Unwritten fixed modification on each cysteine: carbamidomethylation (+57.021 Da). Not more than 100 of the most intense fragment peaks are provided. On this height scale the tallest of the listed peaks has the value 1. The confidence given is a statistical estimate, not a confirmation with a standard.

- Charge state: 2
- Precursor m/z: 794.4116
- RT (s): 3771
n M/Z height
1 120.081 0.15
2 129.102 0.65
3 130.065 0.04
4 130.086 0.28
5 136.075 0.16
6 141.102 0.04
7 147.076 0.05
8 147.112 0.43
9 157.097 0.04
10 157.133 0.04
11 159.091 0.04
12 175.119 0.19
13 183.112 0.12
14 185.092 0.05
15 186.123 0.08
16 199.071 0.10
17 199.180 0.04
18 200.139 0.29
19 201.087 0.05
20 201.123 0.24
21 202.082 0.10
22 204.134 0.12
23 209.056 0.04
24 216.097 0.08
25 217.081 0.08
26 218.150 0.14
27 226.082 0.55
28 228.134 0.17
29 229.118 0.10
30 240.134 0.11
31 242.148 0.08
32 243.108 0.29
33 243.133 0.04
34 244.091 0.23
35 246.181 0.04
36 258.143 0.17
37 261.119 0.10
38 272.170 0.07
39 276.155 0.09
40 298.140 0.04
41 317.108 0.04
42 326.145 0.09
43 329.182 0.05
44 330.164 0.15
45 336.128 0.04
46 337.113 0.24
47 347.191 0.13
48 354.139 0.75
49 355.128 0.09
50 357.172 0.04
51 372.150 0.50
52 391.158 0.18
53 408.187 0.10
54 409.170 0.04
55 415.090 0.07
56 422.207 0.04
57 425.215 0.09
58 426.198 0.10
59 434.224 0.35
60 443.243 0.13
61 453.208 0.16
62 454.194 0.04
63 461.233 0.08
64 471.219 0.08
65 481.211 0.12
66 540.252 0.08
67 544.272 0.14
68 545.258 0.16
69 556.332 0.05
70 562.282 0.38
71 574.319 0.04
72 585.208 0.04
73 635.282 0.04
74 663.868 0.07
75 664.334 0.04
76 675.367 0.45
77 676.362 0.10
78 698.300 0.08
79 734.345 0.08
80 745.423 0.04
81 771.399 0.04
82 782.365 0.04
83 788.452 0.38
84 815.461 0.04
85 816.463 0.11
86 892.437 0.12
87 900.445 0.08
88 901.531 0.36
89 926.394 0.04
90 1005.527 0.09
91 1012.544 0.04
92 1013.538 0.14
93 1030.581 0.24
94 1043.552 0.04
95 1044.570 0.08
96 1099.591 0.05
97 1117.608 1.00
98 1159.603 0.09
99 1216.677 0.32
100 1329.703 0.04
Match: ENQVSELLIQSAEK (prob. 0.99)
PTMs: none
Monoisotopic mass: 1586.8152 Da
Precursor mass error: -4.1 ppm
Share of listed intensity explained: 65%
Bonds covered: 12 of 13
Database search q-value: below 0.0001
Protein match: Synaptonemal complex protein 1 (Sycp1, Q62209)
Residues: 262-275
Organism: Mus musculus
Neutral mass: 1586.809 Da
Order not fixed by the main ion series: E1-N2
Assignments:
- y10, 1117.61
- b3-H2O, 354.14
- y1-H2O, 129.10
- b2-H2O, 226.08
- b3, 372.15
- y6, 675.37
- y1, 147.11
- y5, 562.28
- y7, 788.45
- y8, 901.53
- y4, 434.22
- y11, 1216.68
- int(NQ), 243.11
- int(QV-CO), 200.14
- y1-NH3, 130.09
- y9, 1030.58
- b2, 244.09
- y2-H2O, 258.14
- int(QV), 228.13
- y5-NH3, 545.26
- b4-H2O, 453.21
- y3-NH3, 330.16
- y5-H2O, 544.27
- y3, 347.19
- int(SE-H2O), 199.07
- b3-NH3, 355.13
- y2, 276.16
- int(IQ), 242.15
- b4, 471.22
- a2, 216.10
- int(SE), 217.08
- y12-H2O^2, 663.87
- y3-H2O, 329.18
- y10-H2O, 1099.59
- int(AE), 201.09
- b7-H2O, 782.37
- b4-NH3, 454.19
- int(EL), 243.13

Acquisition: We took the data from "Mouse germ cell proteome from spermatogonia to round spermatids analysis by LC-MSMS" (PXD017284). Sample source (organism): Mus musculus. Experimental condition: material: male germ cells; time: round spermatids; fraction: fraction 1. Digestion of the proteins employed trypsin. MS instrument: Q Exactive HF | fragmentation: HCD.